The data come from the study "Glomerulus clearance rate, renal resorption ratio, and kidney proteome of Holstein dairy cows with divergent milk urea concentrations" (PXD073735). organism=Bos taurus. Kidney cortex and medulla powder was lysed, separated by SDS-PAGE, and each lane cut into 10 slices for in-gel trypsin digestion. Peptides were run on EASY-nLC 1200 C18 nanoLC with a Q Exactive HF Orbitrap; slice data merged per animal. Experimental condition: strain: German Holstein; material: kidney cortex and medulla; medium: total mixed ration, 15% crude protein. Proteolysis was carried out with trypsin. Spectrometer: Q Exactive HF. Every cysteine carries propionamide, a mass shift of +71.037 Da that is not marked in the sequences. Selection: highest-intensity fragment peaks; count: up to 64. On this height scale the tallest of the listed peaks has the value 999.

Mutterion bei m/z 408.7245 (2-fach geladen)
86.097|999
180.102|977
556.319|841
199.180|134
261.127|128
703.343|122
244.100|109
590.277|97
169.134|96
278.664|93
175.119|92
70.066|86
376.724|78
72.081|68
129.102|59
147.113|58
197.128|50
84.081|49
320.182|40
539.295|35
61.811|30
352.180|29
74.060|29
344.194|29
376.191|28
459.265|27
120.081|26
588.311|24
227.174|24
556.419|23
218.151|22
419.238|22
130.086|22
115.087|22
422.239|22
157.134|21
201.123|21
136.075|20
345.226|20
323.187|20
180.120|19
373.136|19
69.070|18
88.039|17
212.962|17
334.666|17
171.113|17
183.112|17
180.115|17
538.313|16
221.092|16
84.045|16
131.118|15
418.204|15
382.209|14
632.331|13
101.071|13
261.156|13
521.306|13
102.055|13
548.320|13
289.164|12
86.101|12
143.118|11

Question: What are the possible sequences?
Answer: LM[Oxidation]PNGLR 99%

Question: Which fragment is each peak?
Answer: 86.097 [immonium L/I], 556.319 [y5], 261.127 [b2], 703.343 [y6], 278.664 [y5++], 175.119 [y1], 70.066 [immonium P], 376.724 [prec-CH4SO++], 197.128 [b2-CH4SO], 320.182 [y6-CH4SO++], 539.295 [y5-NH3], 352.180 [y6++], 459.265 [y4], 345.226 [y3], 171.113 [int(GL)], 382.209 [int(PNGL)], 143.118 [int(GL-CO)]

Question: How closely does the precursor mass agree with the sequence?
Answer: The computed m/z is 408.7235; the error is therefore +2.6 ppm.

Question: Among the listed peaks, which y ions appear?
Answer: y1, y3, y4, y5 and y6.

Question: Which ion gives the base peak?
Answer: Peak m/z 86.097 -> immonium L/I: the immonium ion of leucine or isoleucine.